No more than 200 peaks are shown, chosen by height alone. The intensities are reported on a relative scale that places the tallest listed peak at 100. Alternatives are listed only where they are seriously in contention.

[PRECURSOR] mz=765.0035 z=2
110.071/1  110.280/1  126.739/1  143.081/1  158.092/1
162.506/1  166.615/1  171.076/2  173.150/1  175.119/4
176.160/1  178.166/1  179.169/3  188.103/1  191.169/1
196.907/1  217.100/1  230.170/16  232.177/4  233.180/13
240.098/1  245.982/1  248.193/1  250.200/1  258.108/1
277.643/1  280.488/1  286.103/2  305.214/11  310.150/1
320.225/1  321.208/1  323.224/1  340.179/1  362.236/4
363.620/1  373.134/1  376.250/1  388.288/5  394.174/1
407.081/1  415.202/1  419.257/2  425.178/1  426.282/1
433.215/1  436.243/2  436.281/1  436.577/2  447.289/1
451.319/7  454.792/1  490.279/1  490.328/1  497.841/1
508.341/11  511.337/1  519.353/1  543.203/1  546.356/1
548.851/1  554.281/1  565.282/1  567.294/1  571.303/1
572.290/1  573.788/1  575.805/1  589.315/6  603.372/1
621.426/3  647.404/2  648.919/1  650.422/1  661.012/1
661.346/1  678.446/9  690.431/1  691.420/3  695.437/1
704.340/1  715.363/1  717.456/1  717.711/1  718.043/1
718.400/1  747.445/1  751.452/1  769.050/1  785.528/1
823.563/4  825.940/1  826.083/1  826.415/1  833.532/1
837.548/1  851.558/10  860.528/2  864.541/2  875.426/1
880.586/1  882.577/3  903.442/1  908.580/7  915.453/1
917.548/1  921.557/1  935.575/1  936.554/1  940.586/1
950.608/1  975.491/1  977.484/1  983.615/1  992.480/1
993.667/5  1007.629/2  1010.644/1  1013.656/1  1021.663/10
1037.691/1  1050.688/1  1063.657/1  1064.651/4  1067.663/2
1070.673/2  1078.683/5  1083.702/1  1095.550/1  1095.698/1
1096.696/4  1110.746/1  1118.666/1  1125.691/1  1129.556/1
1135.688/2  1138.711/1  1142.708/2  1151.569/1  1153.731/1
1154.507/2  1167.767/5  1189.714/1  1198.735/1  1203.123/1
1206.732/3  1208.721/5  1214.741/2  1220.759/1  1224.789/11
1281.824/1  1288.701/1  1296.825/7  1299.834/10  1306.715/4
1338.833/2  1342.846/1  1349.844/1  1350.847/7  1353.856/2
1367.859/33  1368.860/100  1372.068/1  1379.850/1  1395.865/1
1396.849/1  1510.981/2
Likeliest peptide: [+304.2071]-GGK[+304.2071]GLGK[+304.2071]
Conf.: high, 99%
Modified residues: a TMTpro tag on the N-terminus, a TMTpro tag on K3 and a TMTpro tag on K7 | Chemical formula: C50[13C]21H124N12[15N]6O17 | Monoisotopic mass: 1527.9918 Da | Protein's organism: Mus musculus | Measured neutral mass: 1527.992 Da | Order not shown by the fragments: none
Assignments: cleaved tag at 305.214; y2 at 508.341; b5 at 1021.663; b3 at 851.558; y4 at 678.446; b4 at 908.580; y1 at 451.319; b6 at 1078.683; a5 at 993.667; y6 at 1167.767; b1 at 362.236; a3 at 823.563; y3 at 621.426; b2 at 419.257; y5 at 1110.746; b5(2+) at 511.337; a4 at 880.586; b4(2+) at 454.792; a6 at 1050.688; y2-H2O at 490.328

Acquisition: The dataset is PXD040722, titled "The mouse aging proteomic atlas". Sample origin: Mus musculus. Recorded for this sample: strain: C57BL/6J; genotype: wild type; mixed in run: ages 6, 15, 24 and 30 months. The proteins were cleaved with trypsin. The experiment used Orbitrap Fusion Lumos as its mass spectrometer.